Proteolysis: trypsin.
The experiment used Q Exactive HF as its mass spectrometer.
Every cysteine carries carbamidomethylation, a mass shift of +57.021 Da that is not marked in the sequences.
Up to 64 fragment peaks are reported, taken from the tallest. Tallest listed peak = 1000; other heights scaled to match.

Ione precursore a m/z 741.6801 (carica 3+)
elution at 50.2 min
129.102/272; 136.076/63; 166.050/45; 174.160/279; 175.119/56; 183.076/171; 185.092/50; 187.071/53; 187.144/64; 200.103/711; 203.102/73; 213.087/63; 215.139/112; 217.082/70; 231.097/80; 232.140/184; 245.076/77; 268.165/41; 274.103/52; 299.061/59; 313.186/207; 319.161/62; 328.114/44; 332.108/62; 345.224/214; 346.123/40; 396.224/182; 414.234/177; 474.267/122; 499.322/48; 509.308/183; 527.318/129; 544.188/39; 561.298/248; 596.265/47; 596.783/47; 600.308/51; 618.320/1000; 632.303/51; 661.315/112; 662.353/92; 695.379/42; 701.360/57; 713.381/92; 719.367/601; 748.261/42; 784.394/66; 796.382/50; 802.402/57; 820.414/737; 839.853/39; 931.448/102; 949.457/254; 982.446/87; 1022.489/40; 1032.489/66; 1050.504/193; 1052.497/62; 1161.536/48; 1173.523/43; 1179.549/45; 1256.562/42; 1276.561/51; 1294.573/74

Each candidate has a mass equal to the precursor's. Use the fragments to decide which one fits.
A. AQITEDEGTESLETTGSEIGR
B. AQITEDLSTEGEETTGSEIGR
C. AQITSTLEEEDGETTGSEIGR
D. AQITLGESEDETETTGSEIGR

D
Looking at matched b and y ions, we get 12 for A, 12 for B, 12 for C and 18 for D.

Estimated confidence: 0.99
Peak identities: y6 = 618.320, y8 = 820.414, b2 = 200.103, y7 = 719.367, y9 = 949.457, y5 = 561.298, y3 = 345.224, b3 = 313.186, y10 = 1050.504, y2 = 232.140, b5-H2O = 509.308, b4-H2O = 396.224, b4 = 414.234, b2-NH3 = 183.076, b5 = 527.318, y4 = 474.267, internal IT = 215.139, y9-H2O = 931.448, b7 = 713.381, internal ET = 231.097, internal ED = 245.076, y12 = 1294.573, internal TT = 203.102, internal ES = 217.082, y10-H2O = 1032.489, internal IT-CO = 187.144, internal ET-H2O = 213.087, internal SED = 332.108, y7-H2O = 701.360, y8-H2O = 802.402, y1 = 175.119, internal GE = 187.071, internal GES = 274.103, y6-H2O = 600.308, y12-H2O = 1276.561, internal TT-H2O = 185.092, a5 = 499.322, y11-H2O = 1161.536, y11 = 1179.549, internal ESE-H2O = 328.114, b11 = 1173.523, b12-H2O = 1256.562, internal ESE = 346.123, y16-H2O²⁺ = 839.853